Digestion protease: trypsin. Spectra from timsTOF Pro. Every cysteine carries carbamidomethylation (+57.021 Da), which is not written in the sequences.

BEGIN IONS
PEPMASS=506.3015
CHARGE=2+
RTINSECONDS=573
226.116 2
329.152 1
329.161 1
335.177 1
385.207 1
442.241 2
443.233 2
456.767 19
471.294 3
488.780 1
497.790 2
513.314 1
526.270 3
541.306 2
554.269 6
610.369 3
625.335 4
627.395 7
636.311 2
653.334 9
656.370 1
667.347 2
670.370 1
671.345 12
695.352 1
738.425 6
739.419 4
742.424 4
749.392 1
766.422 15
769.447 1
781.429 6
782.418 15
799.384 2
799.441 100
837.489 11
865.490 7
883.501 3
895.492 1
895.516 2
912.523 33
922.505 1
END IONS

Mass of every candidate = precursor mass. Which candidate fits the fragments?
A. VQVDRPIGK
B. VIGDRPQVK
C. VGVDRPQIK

Answer B: VIGDRPQVK. The counts of b and y ions that match are 3 for A, 10 for B and 3 for C.

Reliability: 99%
Annotated peaks: 385.207 b4, 442.241 internal IGDR, 456.767 y8^2, 471.294 y4, 497.790 precursor-NH3^2, 513.314 a5, 541.306 b5, 610.369 y5-NH3, 627.395 y5, 738.425 a7, 742.424 y6, 749.392 b7-NH3, 766.422 b7, 781.429 y7-H2O, 782.418 y7-NH3, 799.441 y7, 837.489 a8, 865.490 b8, 895.492 y8-NH3, 912.523 y8